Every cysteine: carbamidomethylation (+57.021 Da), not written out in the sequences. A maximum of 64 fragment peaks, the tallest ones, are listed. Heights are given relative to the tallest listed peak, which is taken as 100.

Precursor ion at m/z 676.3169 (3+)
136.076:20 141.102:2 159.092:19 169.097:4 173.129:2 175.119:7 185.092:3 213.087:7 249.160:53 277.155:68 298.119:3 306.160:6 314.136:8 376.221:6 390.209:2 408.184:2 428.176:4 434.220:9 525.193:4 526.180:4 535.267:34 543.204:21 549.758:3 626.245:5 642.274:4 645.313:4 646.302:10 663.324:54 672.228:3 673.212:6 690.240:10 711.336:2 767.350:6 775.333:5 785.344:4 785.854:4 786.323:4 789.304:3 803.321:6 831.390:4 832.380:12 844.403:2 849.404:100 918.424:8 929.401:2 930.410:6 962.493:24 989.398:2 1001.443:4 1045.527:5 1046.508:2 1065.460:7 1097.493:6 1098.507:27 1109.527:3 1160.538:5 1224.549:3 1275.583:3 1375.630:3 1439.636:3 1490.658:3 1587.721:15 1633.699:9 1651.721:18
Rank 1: YLVPDTNDM(+15.99)IWQTQMR, 0.99
Elemental formula: C88H135N23O28S2; Calculated monoisotopic mass: 2025.9288 Da; Backbone bonds with an ion: 12 of 15; Measured neutral mass: 2025.929 Da; Order not shown by the fragments: Y1-L2, P4-D5, T6-N7
Assigned peaks: 136.076 -> imm(Y); 159.092 -> imm(W); 175.119 -> y1; 185.092 -> internal PD-28; 213.087 -> internal PD; 249.160 -> a2; 277.155 -> b2; 306.160 -> y2; 314.136 -> internal PDT; 376.221 -> b3; 428.176 -> internal PDTN; 434.220 -> y3; 535.267 -> y4; 543.204 -> internal PDTND; 645.313 -> y5-18; 646.302 -> y5-17; 663.324 -> y5; 690.240 -> internal PDTNDM(+15.99); 831.390 -> y6-18; 832.380 -> y6-17; 849.404 -> y6; 918.424 -> b8; 962.493 -> y7; 1045.527 -> y8-64; 1065.460 -> b9; 1109.527 -> y8; 1160.538 -> b10-18; 1224.549 -> y9; 1439.636 -> y11; 1587.721 -> y13-64; 1633.699 -> y13-18; 1651.721 -> y13

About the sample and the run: Organisms in this study: Spodoptera frugiperda and Trichoplusia ni. The sample: strain: High Five; material: cells; extract: tryptic peptides, high pH reversed-phase prefractionated; method: MaxQuant Andromeda peak list, HCD FTMS. Enzymatic digestion was performed using trypsin. These are deconvoluted peaks, so an ion of higher charge, the precursor included, can appear at its 1+ m/z.